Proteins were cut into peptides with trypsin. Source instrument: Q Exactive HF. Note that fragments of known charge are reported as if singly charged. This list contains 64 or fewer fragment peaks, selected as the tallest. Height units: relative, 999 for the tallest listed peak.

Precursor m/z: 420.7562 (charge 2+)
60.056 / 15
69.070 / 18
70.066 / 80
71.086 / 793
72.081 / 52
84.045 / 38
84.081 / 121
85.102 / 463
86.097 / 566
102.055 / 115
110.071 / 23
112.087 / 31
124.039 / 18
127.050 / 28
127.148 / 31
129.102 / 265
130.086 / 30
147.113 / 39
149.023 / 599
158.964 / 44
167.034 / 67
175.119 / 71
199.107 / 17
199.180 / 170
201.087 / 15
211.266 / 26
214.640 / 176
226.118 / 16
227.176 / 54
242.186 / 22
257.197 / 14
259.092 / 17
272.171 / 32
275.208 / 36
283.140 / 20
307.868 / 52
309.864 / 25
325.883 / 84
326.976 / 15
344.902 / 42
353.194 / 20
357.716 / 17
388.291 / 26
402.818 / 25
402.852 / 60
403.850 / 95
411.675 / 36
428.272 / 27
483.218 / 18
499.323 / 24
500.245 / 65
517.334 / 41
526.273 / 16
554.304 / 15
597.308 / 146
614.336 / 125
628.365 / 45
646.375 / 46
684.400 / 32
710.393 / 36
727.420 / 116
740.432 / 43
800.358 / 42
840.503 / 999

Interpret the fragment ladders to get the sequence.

The precursor's neutral mass is 839.498 Da, given m/z 420.7562 and charge 2+.

y-ion series, C-terminus onward, starting at 19.018 (water plus a proton):
y1 175.119: +156.101 = R
y2 272.171: +97.052 = P
y3 428.272: +156.101 = R
y 614.336: +186.064 = a gap consistent with W, or A + D, or E + G
y 727.420: +113.084 = L/I
Beyond the last y ion, up to the whole peptide (MH+): 113.09 = L/I

Sequence with mass gaps: LL[186.064 Da]RPR. L is written for L/I.

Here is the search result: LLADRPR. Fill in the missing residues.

AD weighs 186.064, for the gap of 186.064.
Total: 839.498 Da calculated, 839.498 Da from the precursor.

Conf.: 0.99
What each peak is: 70.066 = imm P, 86.097 = imm L/I, 112.087 = imm R-NH3, 175.119 = y(1), 199.180 = a(2), 227.176 = b(2), 272.171 = y(2), 428.272 = y(3), 526.273 = y(4)-NH3, 597.308 = y(5)-NH3, 614.336 = y(5), 710.393 = y(6)-NH3, 727.420 = y(6), 840.503 = precursor